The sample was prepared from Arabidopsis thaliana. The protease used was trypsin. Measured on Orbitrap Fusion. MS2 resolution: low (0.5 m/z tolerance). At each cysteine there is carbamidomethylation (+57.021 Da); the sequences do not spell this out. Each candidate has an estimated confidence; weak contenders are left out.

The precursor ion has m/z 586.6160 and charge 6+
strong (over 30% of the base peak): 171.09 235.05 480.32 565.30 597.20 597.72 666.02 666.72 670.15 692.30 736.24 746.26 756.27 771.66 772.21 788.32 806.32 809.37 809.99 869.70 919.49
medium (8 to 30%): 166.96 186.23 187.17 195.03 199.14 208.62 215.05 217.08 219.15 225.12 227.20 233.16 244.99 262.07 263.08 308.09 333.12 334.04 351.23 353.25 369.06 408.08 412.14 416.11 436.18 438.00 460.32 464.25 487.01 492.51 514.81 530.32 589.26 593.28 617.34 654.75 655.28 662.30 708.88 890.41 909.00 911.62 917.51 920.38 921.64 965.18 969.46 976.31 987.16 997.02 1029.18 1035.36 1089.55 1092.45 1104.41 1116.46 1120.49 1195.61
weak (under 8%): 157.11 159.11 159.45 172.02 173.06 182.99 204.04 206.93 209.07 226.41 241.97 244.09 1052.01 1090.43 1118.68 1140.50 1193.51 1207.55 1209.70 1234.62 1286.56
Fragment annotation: 262.07 y2; 333.12 y3; 480.32 y4; 593.28 y5; 756.27 y6; 969.46 y8; 1193.51 y10; 597.20 y10^2; 654.75 y11^2; 771.66 y19^3; 809.37 y20^3; 171.09 b2; 976.31 b9; 1089.55 b10; 1104.41 b19^2; 244.09 y2-18; 244.99 y2-17; 788.32 b7-17; 736.24 y12^2 or b19^3; 1090.43 b10+i
Top candidate: GIDFKEDGNILGHKLEYNYN[Deamidated]SHNVYIM[Oxidation]ADK
Match confidence: 0.80
Alternative assignments: GIDFKEDGNILGHKLEYN[Deamidated]YNSHNVYIM[Oxidation]ADK 0.10
These differ only in where the modification sits.
Protein match: Green fluorescent protein (GFP, P42212) | Protein's organism: Aequorea victoria | Observed mass: 3513.652 Da